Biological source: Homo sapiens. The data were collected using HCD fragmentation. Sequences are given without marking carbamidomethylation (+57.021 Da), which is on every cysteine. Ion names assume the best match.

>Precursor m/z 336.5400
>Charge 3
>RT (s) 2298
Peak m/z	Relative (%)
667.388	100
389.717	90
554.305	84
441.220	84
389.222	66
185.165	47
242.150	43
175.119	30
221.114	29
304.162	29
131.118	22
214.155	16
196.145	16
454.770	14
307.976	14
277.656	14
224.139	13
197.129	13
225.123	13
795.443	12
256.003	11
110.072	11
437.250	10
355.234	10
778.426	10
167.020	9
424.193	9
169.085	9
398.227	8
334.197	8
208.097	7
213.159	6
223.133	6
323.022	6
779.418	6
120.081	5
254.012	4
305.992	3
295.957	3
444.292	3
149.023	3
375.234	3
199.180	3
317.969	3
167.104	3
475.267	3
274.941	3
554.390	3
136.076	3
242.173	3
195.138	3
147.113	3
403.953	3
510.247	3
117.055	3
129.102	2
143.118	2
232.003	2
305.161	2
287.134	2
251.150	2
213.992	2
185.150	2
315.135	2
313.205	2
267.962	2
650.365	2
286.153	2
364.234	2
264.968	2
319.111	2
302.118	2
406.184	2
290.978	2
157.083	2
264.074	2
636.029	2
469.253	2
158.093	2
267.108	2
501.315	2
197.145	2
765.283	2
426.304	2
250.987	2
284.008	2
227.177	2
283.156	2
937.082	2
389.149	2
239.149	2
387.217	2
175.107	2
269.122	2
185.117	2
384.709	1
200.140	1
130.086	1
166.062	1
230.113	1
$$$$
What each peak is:
y1 +R: 175.12
y2 +E: 304.16
y3 +H: 441.22
y3^2: 221.11
y4 +I: 554.31
y4^2: 277.66
y5 +L: 667.39
y5^2: 334.20
y5^3: 223.13
y6 +Q: 795.44
y6^2: 398.23
y7^2 +L: 454.77
b2 +VL: 213.16
y1-NH3: 158.09
y2-H2O: 286.15
y2-NH3: 287.13
y3-NH3: 424.19
y5-NH3: 650.37
y6-NH3: 778.43
y6-H2O^2: 389.22
y6-NH3^2: 389.72
a2: 185.17
int LI-CO: 199.18
int LQ-CO: 214.16
int LI: 227.18
int LQ: 242.15
int IH: 251.15
int HE: 267.11
int LQL: 355.23
int LIH: 364.23
immonium H: 110.07
Ranking:
  VLQLIHER (prob. 0.99)
Mods: none
Molecular formula: C45H78N14O12
Theoretical neutral mass: 1006.5924 Da
Matched intensity: 73%